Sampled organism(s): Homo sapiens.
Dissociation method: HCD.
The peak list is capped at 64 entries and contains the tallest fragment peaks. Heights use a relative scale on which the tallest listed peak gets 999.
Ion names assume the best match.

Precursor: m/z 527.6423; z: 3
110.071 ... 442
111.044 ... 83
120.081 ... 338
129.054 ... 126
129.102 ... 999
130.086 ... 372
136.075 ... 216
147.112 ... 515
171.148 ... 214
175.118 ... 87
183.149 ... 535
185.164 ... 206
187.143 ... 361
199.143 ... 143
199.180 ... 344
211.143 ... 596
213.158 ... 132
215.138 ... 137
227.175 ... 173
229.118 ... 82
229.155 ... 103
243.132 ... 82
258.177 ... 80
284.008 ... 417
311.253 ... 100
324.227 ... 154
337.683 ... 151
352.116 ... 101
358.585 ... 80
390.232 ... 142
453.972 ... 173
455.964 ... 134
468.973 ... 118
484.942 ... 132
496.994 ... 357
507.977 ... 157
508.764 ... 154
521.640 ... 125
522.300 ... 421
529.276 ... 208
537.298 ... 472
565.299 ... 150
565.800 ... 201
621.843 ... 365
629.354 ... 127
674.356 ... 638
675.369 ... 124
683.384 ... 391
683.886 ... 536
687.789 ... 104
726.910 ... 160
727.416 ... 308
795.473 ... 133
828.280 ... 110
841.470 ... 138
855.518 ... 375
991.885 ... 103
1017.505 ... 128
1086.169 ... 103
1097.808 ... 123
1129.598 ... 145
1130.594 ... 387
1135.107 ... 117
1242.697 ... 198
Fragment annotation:
147.11,y1 +K
390.23,y4 +SGV
537.30,y5 +F
674.36,y6 +H
337.68,y6++
508.76,y9++ +DNI
1129.60,y10 +L
565.30,y10++
1242.70,y11 +L
621.84,y11++
726.91,y13++ +PL
484.94,y13+++
129.10,y1-H2O
130.09,y1-NH3
229.16,y2-NH3
521.64,prec-H2O+++
324.23,int PLL
110.07,immonium H
120.08,immonium F
565.80,y10++ isotope
Top candidate: KPLLLDNIHFSGVK
Confidence: 0.99
Share of listed intensity explained: 39%; Organism: Homo sapiens; Neutral mass: 1579.905 Da; Residues whose order the peaks leave open: P2-L3, D6-I8, S11-V13